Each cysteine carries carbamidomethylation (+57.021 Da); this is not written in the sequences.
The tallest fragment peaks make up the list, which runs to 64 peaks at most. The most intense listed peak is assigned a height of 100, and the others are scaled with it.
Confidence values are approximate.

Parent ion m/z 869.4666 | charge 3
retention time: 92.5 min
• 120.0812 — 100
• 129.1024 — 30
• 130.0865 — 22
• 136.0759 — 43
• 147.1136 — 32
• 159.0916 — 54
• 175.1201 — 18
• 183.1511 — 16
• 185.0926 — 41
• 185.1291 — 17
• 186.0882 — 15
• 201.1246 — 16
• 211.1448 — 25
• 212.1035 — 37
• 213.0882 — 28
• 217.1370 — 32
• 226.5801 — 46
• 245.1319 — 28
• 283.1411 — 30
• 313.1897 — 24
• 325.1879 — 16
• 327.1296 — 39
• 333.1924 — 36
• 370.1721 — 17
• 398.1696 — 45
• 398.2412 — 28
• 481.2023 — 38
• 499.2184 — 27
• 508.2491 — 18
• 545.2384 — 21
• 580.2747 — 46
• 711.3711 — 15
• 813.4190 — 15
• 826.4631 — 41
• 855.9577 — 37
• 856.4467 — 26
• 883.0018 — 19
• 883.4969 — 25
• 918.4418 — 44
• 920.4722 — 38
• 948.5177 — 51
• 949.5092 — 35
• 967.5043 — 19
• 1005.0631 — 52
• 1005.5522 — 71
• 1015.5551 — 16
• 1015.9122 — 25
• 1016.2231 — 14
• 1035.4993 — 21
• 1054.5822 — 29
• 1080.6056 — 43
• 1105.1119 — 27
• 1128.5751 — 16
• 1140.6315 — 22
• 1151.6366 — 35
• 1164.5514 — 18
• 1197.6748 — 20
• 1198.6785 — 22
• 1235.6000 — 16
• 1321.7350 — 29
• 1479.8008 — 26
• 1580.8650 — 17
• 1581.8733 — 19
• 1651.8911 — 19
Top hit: DPNATVIMLATGTGIAPFRSFLWK
Chance of being right: 0.99
Modifications: none
Intensity explained: 65%
Bonds covered: 15 of 23
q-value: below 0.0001
Peak identities:
m/z 147.1136: y1
m/z 333.1924: y2
m/z 1080.6056: y8
m/z 1151.6366: y9
m/z 1321.7350: y11
m/z 1479.8008: y13
m/z 1580.8650: y14
m/z 1651.8911: y15
m/z 826.4631: y15++
m/z 883.0018: y16++
m/z 948.5177: y17++
m/z 1005.0631: y18++
m/z 1054.5822: y19++
m/z 1105.1119: y20++
m/z 1140.6315: y21++
m/z 1197.6748: y22++
m/z 213.0882: b2
m/z 327.1296: b3
m/z 398.1696: b4
m/z 499.2184: b5
m/z 711.3711: b7
m/z 129.1024: y1-H2O
m/z 130.0865: y1-NH3
m/z 481.2023: b5-H2O
m/z 580.2747: b6-H2O
m/z 1128.5751: b22-H2O++
m/z 185.0926: a2
m/z 370.1721: a4
m/z 185.1291: internal LA
m/z 186.0882: internal NA
m/z 201.1246: internal TV
m/z 212.1035: internal PN
m/z 217.1370: internal IM-CO
m/z 245.1319: internal IM
m/z 283.1411: internal PNA
m/z 120.0812: imm(F)
m/z 159.0916: imm(W)
m/z 883.4969: y16++ 13C
m/z 1581.8733: y14 13C

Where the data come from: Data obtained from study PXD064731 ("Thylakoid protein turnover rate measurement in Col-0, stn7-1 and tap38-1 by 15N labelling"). The sample material stems from Arabidopsis thaliana. Thylakoid proteins reduced (TCEP), alkylated (iodoacetamide), trypsin in-solution digest, C18 desalting; nano-LC (Ultimate 3000, PepMap C18) on Orbitrap Exploris 240 with a long acetonitrile gradient; 15N metabolic labelling for turnover. Conditions of this sample: strain: Col-0; genotype: wild type; treatment: 15N metabolic labelling. The protease used was trypsin. Fragmentation was carried out by HCD, with Orbitrap Exploris 240 as the instrument.